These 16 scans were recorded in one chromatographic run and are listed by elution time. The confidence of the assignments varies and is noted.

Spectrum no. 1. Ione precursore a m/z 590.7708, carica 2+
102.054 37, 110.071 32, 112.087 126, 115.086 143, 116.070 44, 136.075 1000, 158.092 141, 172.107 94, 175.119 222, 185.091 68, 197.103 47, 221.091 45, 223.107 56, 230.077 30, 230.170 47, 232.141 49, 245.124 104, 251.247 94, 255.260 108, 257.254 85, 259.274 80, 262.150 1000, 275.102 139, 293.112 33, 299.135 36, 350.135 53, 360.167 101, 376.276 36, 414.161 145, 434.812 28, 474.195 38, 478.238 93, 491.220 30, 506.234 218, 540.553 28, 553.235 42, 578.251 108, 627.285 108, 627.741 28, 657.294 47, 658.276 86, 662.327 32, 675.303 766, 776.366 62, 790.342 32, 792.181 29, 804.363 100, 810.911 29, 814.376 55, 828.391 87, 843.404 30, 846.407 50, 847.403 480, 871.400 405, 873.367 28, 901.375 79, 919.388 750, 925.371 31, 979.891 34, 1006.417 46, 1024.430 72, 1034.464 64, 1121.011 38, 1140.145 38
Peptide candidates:
  [Acetyl]-SYGRPSNDSR - confident, 99%
Modified residues: acetylation on the N-terminus | Bond coverage: 8 of 9 | Neutral mass: 1179.527 Da
Explained peaks: a1 (102.054), imm. R-NH3 (112.087), imm. Y (136.075), y1-NH3 (158.092), y1 (175.119), int. PS (185.091), int. YG (221.091), int. ND (230.077), y2-NH3 (245.124), y2 (262.150), b2-H2O (275.102), b2 (293.112), int. PSN (299.135), b3 (350.135), int. PSND (414.161), y4-NH3 (474.195), a4 (478.238), y4 (491.220), b4 (506.234), y5 (578.251), y6-H2O (657.294), y6-NH3 (658.276), y6 (675.303), a7 (776.366), b7 (804.363), y7-NH3 (814.376), y8-NH3 (871.400), b8-H2O (901.375), b8 (919.388), b9 (1006.417), y9-NH3 (1034.464)

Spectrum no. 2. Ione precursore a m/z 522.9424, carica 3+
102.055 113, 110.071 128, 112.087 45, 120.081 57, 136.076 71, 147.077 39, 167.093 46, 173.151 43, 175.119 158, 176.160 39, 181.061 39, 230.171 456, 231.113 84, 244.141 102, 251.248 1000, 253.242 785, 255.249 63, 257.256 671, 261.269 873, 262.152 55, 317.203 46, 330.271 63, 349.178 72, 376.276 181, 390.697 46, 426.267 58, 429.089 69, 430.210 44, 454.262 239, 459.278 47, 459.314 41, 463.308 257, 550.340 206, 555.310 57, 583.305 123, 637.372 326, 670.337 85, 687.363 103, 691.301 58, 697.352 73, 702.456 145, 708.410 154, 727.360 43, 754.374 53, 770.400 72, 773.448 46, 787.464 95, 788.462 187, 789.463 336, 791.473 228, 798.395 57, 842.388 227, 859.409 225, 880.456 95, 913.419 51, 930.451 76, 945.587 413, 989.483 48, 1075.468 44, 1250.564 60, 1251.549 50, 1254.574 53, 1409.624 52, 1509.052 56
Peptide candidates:
  [TMT6plex]-RGEDGDASSSK[TMT6plex] - confident, 99%
Modified residues: a TMT 6/10/11-plex tag on the N-terminus and a TMT 6/10/11-plex tag on K11 | Bond coverage: 6 of 10 | Organism: Mytilus galloprovincialis | Neutral mass: 1565.805 Da
Explained peaks: imm. E (102.055), imm. R-NH3 (112.087), tag ion (230.171), y1 (376.276), b2-NH3 (426.267), b6(2+) (430.210), y2 (463.308), y3 (550.340), b3-NH3 (555.310), y4 (637.372), b4-NH3 (670.337), b4 (687.363), y5 (708.410), b5-NH3 (727.360), b6-NH3 (842.388), b6 (859.409), y7 (880.456), b7-NH3 (913.419), b7 (930.451)

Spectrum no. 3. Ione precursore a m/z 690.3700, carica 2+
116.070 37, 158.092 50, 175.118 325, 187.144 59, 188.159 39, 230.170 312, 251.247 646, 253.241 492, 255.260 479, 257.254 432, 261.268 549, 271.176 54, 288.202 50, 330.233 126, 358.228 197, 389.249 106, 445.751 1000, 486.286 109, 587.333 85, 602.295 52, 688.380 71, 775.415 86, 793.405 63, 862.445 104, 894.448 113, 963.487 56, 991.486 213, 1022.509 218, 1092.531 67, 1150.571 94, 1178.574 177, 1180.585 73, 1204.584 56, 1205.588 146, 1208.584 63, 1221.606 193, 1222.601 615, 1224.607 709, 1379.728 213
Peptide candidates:
  [TMT6plex]-QQTTSSETLR - confident, 99%
Modified residues: a TMT 6/10/11-plex tag on the N-terminus | Bond coverage: 9 of 9 | Organism: Mytilus galloprovincialis | Neutral mass: 1378.725 Da
Explained peaks: y1-NH3 (158.092), y1 (175.118), tag ion (230.170), y2-NH3 (271.176), y2 (288.202), a1 (330.233), b1 (358.228), y3 (389.249), b2 (486.286), b3 (587.333), b4 (688.380), b5 (775.415), y7 (793.405), b6 (862.445), y8 (894.448), a7 (963.487), b7 (991.486), y9 (1022.509), b8 (1092.531), precursor (1379.728)

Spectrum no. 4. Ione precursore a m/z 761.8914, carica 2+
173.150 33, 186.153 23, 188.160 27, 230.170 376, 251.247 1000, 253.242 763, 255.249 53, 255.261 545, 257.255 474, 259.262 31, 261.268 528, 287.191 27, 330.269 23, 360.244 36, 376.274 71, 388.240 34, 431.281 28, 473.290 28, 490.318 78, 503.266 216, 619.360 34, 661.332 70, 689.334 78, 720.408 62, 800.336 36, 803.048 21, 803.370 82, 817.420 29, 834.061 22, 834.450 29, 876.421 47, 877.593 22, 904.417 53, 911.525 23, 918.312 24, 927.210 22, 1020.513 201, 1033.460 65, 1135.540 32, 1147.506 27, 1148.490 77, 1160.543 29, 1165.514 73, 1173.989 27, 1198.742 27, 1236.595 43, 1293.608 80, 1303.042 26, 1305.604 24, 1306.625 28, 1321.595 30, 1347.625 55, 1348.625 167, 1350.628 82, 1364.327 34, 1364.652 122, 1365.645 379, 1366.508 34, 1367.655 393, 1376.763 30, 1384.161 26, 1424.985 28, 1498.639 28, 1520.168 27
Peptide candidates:
  [TMT6plex]-GTDGENTENK[TMT6plex] - confident, 99%
Modified residues: a TMT 6/10/11-plex tag on the N-terminus and a TMT 6/10/11-plex tag on K10 | Bond coverage: 8 of 9 | Organism: Mytilus galloprovincialis | Neutral mass: 1521.768 Da
Explained peaks: tag ion (230.170), b1 (287.191), a2 (360.244), y1 (376.274), b2 (388.240), y2-NH3 (473.290), y2 (490.318), b3 (503.266), y3 (619.360), a5 (661.332), b5 (689.334), y4 (720.408), b6 (803.370), y5-NH3 (817.420), y5 (834.450), a7 (876.421), b7 (904.417), y7 (1020.513), b8 (1033.460), y8 (1135.540), b9 (1147.506), y9 (1236.595)

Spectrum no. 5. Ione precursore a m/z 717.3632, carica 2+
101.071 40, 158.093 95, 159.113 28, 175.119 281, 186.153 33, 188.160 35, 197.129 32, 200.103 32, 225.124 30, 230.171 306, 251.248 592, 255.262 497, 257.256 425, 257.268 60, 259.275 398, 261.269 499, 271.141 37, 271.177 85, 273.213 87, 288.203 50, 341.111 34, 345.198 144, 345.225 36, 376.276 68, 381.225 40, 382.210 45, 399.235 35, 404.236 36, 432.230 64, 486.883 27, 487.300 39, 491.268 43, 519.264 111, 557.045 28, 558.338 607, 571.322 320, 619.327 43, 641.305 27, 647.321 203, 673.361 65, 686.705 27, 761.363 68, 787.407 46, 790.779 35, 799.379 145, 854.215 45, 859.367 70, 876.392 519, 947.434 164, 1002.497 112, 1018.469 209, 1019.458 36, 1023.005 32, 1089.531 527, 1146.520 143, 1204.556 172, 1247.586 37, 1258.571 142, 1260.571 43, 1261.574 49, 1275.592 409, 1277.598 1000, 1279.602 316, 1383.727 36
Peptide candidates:
  [TMT6plex]-DSSQNDAAQIR - confident, 99%
Modified residues: a TMT 6/10/11-plex tag on the N-terminus | Bond coverage: 10 of 10 | Organism: Mytilus galloprovincialis | Neutral mass: 1432.712 Da
Explained peaks: imm. Q (101.071), y1-NH3 (158.093), y1 (175.119), tag ion (230.171), int. AAQ (271.141), y2-NH3 (271.177), y2 (288.203), b1 (345.198), y3-NH3 (399.235), a2 (404.236), b2 (432.230), y4 (487.300), a3 (491.268), b3 (519.264), y5 (558.338), a4 (619.327), b4 (647.321), y6 (673.361), b5 (761.363), y7 (787.407), b6-NH3 (859.367), b6 (876.392), b7 (947.434), y9 (1002.497), b8 (1018.469), y10 (1089.531), b9 (1146.520)

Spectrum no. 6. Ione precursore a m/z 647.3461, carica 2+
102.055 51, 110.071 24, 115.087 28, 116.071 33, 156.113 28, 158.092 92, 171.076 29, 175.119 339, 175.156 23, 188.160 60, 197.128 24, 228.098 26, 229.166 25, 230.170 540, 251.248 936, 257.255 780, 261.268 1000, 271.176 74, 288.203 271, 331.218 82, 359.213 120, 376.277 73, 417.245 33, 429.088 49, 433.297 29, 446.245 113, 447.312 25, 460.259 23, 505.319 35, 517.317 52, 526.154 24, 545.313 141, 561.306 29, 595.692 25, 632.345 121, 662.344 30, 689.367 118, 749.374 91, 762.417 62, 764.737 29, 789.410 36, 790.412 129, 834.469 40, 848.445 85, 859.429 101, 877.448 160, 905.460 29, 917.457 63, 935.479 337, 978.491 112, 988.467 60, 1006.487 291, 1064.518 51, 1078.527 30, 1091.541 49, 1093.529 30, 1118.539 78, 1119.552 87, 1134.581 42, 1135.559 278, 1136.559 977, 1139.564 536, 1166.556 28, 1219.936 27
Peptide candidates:
  [TMT6plex]-ESVSGTSELR - confident, 99%
Modified residues: a TMT 6/10/11-plex tag on the N-terminus | Bond coverage: 9 of 9 | Organism: Mytilus galloprovincialis | Neutral mass: 1292.678 Da
Explained peaks: imm. E (102.055), y1-NH3 (158.092), y1 (175.119), tag ion (230.170), y2-NH3 (271.176), y2 (288.203), a1 (331.218), b1 (359.213), y3 (417.245), b2 (446.245), a3 (517.317), b3 (545.313), b4 (632.345), y6 (662.344), b5 (689.367), y7 (749.374), a6 (762.417), b6 (790.412), y8 (848.445), b7-H2O (859.429), b7 (877.448), y9 (935.479), a8 (978.491), b8 (1006.487)

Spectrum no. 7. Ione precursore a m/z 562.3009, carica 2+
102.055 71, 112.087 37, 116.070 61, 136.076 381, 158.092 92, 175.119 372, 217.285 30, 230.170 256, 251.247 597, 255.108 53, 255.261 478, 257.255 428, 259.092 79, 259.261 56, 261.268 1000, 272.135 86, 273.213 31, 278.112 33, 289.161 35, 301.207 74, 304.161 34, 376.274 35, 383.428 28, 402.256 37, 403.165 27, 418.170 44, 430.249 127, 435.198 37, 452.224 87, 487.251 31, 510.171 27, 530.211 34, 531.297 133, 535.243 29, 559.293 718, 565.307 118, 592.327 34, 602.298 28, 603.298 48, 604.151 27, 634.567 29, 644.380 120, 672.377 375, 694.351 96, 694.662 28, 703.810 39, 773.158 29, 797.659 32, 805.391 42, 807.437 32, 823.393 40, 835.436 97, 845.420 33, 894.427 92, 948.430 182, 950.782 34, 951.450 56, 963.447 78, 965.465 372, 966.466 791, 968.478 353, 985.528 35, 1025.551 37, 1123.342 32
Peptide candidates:
  [TMT6plex]-AEEIYNR - confident, 99%
Modified residues: a TMT 6/10/11-plex tag on the N-terminus | Bond coverage: 6 of 6 | Organism: Mytilus galloprovincialis | Neutral mass: 1122.587 Da
Explained peaks: imm. E (102.055), imm. R-NH3 (112.087), imm. Y (136.076), y1-NH3 (158.092), y1 (175.119), tag ion (230.170), y2-NH3 (272.135), a1 (273.213), y2 (289.161), b1 (301.207), a2 (402.256), b2 (430.249), y3-NH3 (435.198), y3 (452.224), a3 (531.297), int. EEIY (535.243), b3 (559.293), y4 (565.307), a4 (644.380), b4 (672.377), y5 (694.351), y6-H2O (805.391), y6 (823.393), b5 (835.436)

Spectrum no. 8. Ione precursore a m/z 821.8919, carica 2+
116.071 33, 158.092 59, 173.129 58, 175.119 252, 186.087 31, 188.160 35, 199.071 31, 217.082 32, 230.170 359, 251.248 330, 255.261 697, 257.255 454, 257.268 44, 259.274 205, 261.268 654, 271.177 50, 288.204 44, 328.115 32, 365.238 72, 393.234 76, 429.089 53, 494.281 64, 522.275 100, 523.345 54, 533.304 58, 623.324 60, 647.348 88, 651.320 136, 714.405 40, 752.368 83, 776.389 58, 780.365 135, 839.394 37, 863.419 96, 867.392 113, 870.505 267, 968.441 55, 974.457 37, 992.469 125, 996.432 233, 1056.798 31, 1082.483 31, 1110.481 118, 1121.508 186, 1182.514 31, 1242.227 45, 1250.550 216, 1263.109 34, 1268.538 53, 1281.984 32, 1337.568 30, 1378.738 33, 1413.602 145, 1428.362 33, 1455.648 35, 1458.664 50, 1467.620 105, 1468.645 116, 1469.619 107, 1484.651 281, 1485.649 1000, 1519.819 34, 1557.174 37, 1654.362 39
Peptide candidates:
  [TMT6plex]-YEEESENASSLR - confident, 99%
Modified residues: a TMT 6/10/11-plex tag on the N-terminus | Bond coverage: 10 of 11 | Neutral mass: 1641.769 Da
Explained peaks: y1-NH3 (158.092), y1 (175.119), tag ion (230.170), y2-NH3 (271.177), y2 (288.204), a1 (365.238), b1 (393.234), a2 (494.281), b2 (522.275), y5 (533.304), a3 (623.324), y6 (647.348), b3 (651.320), a4 (752.368), y7 (776.389), b4 (780.365), a5 (839.394), y8 (863.419), b5 (867.392), a6 (968.441), y9-H2O (974.457), y9 (992.469), b6 (996.432), a7 (1082.483), b7 (1110.481), y10 (1121.508), y11 (1250.550), b9 (1268.538), b10-H2O (1337.568)

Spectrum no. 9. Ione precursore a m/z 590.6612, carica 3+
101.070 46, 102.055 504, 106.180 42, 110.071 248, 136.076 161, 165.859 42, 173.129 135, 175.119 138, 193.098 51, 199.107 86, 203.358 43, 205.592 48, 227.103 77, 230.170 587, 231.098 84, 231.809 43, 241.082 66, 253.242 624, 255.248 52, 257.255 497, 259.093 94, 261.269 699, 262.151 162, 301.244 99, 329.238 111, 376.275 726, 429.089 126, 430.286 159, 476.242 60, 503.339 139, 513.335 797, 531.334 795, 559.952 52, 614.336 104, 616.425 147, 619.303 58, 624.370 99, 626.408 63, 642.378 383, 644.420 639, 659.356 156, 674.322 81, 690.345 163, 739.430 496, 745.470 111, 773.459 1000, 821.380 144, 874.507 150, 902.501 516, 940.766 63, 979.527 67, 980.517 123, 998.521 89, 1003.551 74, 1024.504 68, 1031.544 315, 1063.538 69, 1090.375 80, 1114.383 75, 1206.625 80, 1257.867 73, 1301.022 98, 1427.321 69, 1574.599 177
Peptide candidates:
  [TMT6plex]-VTTIEEEPEHK[TMT6plex] - confident, 99%
Modified residues: a TMT 6/10/11-plex tag on the N-terminus and a TMT 6/10/11-plex tag on K11 | Bond coverage: 10 of 10 | Organism: Mytilus galloprovincialis | Neutral mass: 1768.962 Da
Explained peaks: imm. E (102.055), imm. H (110.071), int. EP-CO (199.107), int. EP (227.103), tag ion (230.170), int. EE-CO (231.098), int. EE-H2O (241.082), int. EE (259.093), a1 (301.244), b1 (329.238), y1 (376.275), b2 (430.286), a3 (503.339), y2 (513.335), b3 (531.334), a4 (616.425), y3-H2O (624.370), b4-H2O (626.408), y3 (642.378), b4 (644.420), y4 (739.430), a5 (745.470), b5 (773.459), a6 (874.507), b6 (902.501), a7 (1003.551), b7 (1031.544)

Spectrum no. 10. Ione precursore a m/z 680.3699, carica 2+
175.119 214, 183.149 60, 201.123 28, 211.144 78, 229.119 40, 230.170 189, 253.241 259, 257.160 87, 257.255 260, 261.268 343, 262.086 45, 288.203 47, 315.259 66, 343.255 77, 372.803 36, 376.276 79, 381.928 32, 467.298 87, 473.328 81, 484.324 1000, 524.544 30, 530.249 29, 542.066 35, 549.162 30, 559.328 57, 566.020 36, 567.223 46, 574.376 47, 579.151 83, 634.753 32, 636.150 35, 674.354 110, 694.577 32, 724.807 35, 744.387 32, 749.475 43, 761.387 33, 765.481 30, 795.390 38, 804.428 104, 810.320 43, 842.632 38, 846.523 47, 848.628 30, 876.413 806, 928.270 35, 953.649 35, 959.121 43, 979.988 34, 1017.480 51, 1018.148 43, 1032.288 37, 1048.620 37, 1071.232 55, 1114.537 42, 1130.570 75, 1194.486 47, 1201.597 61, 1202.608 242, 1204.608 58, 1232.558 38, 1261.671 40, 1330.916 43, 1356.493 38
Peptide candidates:
  [TMT6plex]-LSEDSDPIVR - fairly confident, 95%
Modified residues: a TMT 6/10/11-plex tag on the N-terminus | Bond coverage: 6 of 9 | Organism: Mytilus galloprovincialis | Neutral mass: 1358.725 Da
Explained peaks: y1 (175.119), int. PI-CO (183.149), int. PI (211.144), tag ion (230.170), y2-NH3 (257.160), a1 (315.259), b1 (343.255), y4-NH3 (467.298), y4 (484.324), b3 (559.328), b4 (674.354), b5 (761.387), b6 (876.413), y9 (1017.480)

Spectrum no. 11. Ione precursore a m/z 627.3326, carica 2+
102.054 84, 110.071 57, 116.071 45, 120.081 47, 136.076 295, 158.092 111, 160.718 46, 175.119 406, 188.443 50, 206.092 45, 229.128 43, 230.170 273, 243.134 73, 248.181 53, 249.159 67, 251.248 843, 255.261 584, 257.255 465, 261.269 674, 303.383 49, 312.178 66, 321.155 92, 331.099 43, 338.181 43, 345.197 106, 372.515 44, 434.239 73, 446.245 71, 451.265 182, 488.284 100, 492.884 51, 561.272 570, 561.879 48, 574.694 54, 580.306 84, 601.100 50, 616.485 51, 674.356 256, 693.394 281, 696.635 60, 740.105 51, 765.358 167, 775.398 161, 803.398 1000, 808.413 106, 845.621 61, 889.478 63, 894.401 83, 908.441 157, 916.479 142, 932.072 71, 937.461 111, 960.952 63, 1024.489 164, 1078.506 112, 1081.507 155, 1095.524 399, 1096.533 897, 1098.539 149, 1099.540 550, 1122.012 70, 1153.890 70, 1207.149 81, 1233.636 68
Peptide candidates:
  [TMT6plex]-SEDLELYR - confident, 99%
Modified residues: a TMT 6/10/11-plex tag on the N-terminus | Bond coverage: 7 of 7 | Organism: Mytilus galloprovincialis | Neutral mass: 1252.651 Da
Explained peaks: imm. E (102.054), imm. Y (136.076), y1-NH3 (158.092), y1 (175.119), tag ion (230.170), y2-NH3 (321.155), y2 (338.181), y3-NH3 (434.239), b2 (446.245), y3 (451.265), b3 (561.272), y4 (580.306), b4 (674.356), y5 (693.394), a5 (775.398), b5 (803.398), y6 (808.413), b6 (916.479), y7 (937.461)

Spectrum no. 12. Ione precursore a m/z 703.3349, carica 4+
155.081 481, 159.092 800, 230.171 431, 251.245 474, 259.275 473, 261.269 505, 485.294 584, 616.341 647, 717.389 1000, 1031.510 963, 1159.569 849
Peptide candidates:
  [TMT6plex]-TPGHEDATQDWSPGAGDAATLEAQR - tentative, 60%
  something else - tentative, 40%
Neutral mass: 2809.310 Da
Explained peaks: int. PG (155.081), imm. W (159.092), tag ion (230.171), b3 (485.294), y5 (616.341), y6 (717.389), y10 (1031.510), y12 (1159.569)

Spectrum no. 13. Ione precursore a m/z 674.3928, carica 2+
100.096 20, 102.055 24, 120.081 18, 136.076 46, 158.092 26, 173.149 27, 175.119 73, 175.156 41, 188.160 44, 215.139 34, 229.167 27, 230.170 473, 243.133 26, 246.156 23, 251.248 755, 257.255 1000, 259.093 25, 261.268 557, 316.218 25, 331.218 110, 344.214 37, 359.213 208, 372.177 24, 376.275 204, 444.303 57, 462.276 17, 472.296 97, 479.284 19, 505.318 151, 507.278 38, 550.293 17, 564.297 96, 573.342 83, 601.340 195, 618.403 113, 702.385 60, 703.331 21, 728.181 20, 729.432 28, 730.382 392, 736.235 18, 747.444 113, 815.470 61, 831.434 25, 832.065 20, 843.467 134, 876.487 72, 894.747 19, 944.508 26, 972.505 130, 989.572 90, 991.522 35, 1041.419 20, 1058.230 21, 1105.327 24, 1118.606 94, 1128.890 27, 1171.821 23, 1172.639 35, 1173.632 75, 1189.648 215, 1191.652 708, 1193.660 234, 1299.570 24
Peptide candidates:
  [TMT6plex]-ELEELEK[TMT6plex] - tentative, 50%
  [TMT6plex]-EIEELEK[TMT6plex] - tentative, 50%
Neutral mass: 1346.771 Da
Explained peaks (best match): imm. E (102.055), tag ion (230.170), a1 (331.218), b1 (359.213), int. LEE (372.177), y1 (376.275), a2 (444.303), b2 (472.296), y2 (505.318), a3 (573.342), b3 (601.340), y3 (618.403), a4 (702.385), y4-H2O (729.432), b4 (730.382), y4 (747.444), a5 (815.470), b5 (843.467), y5 (876.487), a6 (944.508), b6 (972.505), y6 (989.572)

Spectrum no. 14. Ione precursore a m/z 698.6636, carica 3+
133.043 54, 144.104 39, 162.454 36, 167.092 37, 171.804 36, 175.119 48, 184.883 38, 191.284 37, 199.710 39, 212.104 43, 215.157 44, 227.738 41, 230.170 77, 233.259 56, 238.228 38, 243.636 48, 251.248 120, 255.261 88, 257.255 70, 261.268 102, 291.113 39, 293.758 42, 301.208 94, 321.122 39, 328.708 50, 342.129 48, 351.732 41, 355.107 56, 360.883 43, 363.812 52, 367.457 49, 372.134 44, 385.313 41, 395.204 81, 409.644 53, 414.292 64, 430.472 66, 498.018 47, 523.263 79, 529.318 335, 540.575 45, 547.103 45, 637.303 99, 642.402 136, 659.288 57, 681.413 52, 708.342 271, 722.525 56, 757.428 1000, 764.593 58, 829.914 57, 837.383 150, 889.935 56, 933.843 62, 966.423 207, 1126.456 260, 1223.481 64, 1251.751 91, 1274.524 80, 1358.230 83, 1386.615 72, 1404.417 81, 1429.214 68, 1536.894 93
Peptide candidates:
  [TMT6plex]-ALDLDPNC[Carbamidomethyl]EEANQGYR - confident, 99%
Modified residues: a TMT 6/10/11-plex tag on the N-terminus and carbamidomethylation on C8 | Bond coverage: 13 of 15 | Organism: Mytilus galloprovincialis | Neutral mass: 2092.969 Da
Explained peaks: imm. C(cam) (133.043), y1 (175.119), int. PN (212.104), tag ion (230.170), b1 (301.208), int. PNC[Carbamidomethyl] (372.134), y3 (395.204), b2 (414.292), y4 (523.263), b3 (529.318), y5 (637.303), b4 (642.402), y6 (708.342), b5 (757.428), y7 (837.383), y8 (966.423), y9 (1126.456), y10-NH3 (1223.481)

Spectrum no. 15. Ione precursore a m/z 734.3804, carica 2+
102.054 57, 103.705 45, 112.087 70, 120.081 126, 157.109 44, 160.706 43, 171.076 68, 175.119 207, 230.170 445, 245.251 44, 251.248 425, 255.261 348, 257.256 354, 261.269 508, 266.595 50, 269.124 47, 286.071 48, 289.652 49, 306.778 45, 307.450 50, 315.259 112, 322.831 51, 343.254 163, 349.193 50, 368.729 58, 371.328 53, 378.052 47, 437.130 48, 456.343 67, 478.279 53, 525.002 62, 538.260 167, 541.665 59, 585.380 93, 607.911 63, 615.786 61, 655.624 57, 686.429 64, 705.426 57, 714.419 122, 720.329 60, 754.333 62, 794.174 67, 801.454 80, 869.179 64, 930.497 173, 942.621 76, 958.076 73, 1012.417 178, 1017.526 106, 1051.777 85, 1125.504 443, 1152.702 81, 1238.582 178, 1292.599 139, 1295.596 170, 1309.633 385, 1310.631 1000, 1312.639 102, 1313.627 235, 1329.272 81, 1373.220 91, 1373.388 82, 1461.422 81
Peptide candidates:
  [TMT6plex]-LLEESESFER - confident, 99%
Modified residues: a TMT 6/10/11-plex tag on the N-terminus | Bond coverage: 8 of 9 | Neutral mass: 1466.746 Da
Explained peaks: imm. E (102.054), imm. R-NH3 (112.087), imm. F (120.081), y1-H2O (157.109), y1 (175.119), tag ion (230.170), a1 (315.259), b1 (343.254), b2 (456.343), y4 (538.260), b3 (585.380), a4 (686.429), b4 (714.419), y6 (754.333), b5 (801.454), b6 (930.497), y8 (1012.417), b7 (1017.526), y9 (1125.504)

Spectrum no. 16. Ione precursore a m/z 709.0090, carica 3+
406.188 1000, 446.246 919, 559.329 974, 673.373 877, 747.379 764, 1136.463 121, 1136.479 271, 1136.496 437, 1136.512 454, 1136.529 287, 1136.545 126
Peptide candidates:
  [TMT6plex]-DTINTSC[Carbamidomethyl]DIELLDAC[Carbamidomethyl]R - fairly confident, 90%
Modified residues: a TMT 6/10/11-plex tag on the N-terminus, carbamidomethylation on C7 and carbamidomethylation on C15 | Bond coverage: 6 of 15 | Organism: Mytilus galloprovincialis | Neutral mass: 2124.005 Da
Explained peaks: y3 (406.188), b2 (446.246), b3 (559.329), b4 (673.373), y6 (747.379), b8 (1136.512)

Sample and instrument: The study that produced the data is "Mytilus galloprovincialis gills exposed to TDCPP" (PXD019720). The biological material was derived from Mytilus galloprovincialis. Recorded for this sample: run type: fraction series; material: gills; mixed conditions: control, solvent control (acetone) and TDCPP 10 µg/L at 7 and 28 days; extract: high pH reversed-phase peptide fraction; fraction: fraction 1. Enzyme: trypsin. Mass spectrometer used: LTQ Orbitrap Elite.